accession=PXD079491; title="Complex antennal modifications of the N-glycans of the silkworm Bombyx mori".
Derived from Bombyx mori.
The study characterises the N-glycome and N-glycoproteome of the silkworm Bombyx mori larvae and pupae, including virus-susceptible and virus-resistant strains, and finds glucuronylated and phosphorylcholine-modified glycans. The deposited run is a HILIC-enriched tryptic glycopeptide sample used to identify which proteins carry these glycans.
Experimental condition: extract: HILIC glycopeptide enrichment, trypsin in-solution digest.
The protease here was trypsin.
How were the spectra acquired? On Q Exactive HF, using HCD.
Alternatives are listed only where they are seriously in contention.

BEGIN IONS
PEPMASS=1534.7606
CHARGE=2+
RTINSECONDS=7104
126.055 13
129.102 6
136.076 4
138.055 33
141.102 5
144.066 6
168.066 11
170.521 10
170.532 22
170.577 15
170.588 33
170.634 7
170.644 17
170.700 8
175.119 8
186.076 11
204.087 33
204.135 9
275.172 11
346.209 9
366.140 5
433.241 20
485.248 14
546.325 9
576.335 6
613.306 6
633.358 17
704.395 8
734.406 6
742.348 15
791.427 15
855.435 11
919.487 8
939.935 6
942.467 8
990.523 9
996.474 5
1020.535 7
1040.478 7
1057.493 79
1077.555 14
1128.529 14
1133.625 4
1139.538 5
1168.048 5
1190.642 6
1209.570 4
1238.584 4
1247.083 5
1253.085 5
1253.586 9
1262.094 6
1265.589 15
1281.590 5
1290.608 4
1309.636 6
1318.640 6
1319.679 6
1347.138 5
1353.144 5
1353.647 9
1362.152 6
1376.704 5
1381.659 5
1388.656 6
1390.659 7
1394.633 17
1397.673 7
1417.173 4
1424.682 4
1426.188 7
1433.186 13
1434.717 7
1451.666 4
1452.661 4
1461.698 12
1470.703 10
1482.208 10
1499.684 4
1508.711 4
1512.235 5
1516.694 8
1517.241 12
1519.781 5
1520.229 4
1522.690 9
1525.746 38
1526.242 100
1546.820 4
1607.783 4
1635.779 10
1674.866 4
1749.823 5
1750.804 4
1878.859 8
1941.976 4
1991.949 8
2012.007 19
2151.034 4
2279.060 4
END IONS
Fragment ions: no assignments
Ranked matches: no peptide assigned